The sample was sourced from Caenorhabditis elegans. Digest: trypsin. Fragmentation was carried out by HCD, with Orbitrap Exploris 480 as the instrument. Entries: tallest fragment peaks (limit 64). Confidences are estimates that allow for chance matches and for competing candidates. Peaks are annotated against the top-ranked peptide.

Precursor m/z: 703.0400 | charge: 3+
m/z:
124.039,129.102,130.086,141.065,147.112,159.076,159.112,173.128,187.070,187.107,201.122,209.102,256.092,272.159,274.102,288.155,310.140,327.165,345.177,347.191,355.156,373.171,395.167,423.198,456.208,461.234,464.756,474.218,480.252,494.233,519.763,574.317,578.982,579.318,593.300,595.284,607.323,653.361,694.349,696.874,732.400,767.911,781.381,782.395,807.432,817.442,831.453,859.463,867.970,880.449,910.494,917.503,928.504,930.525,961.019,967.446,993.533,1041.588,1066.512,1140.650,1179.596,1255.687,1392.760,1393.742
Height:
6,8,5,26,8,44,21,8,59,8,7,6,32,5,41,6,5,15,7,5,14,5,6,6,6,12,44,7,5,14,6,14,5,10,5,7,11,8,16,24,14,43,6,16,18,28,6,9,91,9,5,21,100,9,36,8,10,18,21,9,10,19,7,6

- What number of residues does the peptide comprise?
  A total of 20 residues.

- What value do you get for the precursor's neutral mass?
  Take the m/z, subtract 1.00728, multiply what remains by 3, and you get 2106.098 Da.

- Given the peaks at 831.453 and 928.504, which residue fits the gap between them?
  Measured gap 97.051 versus residue mass 97.053: a match to proline (P).

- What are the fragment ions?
  147.112 [y1] | 347.191 [y3] | 461.234 [y4] | 574.317 [y5] | 831.453 [y7] | 928.504 [y8] | 464.756 [y8^2+] | 1041.588 [y9] | 1140.650 [y10] | 1255.687 [y11] | 696.874 [y12^2+] | 732.400 [y13^2+] | 767.911 [y14^2+] | 817.442 [y15^2+] | 867.970 [y16^2+] | 917.503 [y17^2+] | 961.019 [y18^2+] | 187.070 [b2] | 274.102 [b3] | 373.171 [b4] | 474.218 [b5] | 967.446 [b10] | 1066.512 [b11] | 1179.596 [b12] | 129.102 [y1-H2O] | 130.086 [y1-NH3] | 910.494 [y8-H2O] | 859.463 [y16-NH3^2+] | 256.092 [b3-H2O] | 355.156 [b4-H2O] | 456.208 [b5-H2O] | 694.349 [b14-H2O^2+] | 159.076 [a2] | 345.177 [a4] | 159.112 [internal-SV-CO] | 173.128 [internal-VT-CO] | 187.107 [internal-SV] | 201.122 [internal-VT] | 209.102 [internal-AH] | 272.159 [internal-TVA] | 288.155 [internal-SVT] | 395.167 [internal-AAHD] | 423.198 [internal-AHDV] | 653.361 [internal-PEKLNA]

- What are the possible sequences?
  GESVTVAAHDVIPEKLNAEK
Estimated confidence: high, 99%
Competing matches: none

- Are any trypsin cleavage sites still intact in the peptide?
  Cleavage was missed after K15, for a total of 1.